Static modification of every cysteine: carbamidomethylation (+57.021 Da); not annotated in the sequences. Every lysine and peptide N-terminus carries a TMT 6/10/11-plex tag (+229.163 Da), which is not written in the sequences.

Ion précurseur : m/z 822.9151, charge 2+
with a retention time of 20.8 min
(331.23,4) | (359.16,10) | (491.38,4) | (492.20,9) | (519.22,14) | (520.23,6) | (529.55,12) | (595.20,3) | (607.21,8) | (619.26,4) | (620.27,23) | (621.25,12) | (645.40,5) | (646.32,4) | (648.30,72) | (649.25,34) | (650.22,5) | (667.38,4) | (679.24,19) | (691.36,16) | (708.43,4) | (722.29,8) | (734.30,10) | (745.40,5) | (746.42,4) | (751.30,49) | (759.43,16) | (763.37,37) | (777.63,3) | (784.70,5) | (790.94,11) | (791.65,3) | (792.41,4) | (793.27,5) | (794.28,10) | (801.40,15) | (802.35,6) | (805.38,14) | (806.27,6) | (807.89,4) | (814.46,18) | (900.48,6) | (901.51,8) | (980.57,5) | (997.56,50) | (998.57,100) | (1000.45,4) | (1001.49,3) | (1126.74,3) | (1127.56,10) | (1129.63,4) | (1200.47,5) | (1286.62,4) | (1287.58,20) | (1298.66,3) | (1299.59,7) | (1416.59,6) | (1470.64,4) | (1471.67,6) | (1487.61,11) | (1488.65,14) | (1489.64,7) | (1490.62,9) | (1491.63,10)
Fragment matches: {"331.23": "a1", "359.16": "b1", "491.38": "a2", "519.22": "b2", "520.23": "b2+i", "620.27": "a3", "645.40": "y7", "648.30": "b3", "649.25": "b3+i", "745.40": "b4", "900.48": "y10", "901.51": "a6", "980.57": "y11-NH3", "997.56": "y11", "1000.45": "b7", "1126.74": "y12", "1286.62": "y13", "1298.66": "b11", "1470.64": "b13"}
Best candidate: ECEPPSAGAAVTAR, probability 99%
Modified residues: only the fixed ones | Protein's organism: Homo sapiens | Observed mass: 1643.816 Da

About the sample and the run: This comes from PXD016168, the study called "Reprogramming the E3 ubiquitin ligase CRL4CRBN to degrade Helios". Derived from Homo sapiens. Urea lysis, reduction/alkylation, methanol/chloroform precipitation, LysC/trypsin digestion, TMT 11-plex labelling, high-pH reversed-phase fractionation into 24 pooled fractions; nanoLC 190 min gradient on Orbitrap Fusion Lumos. The sample: run type: fraction series; strain: Jurkat; material: cells; health: T-cell acute lymphoblastic leukemia cell line; time: 4 hours; tmt channels: vehicle (DMSO) x3, ALV1 1 µM, ALV2 1 µM; fraction: 4. The enzyme used for digestion was trypsin. Acquired on Orbitrap Fusion Lumos with CID. The fragment scans are low resolution (about ±0.5 m/z).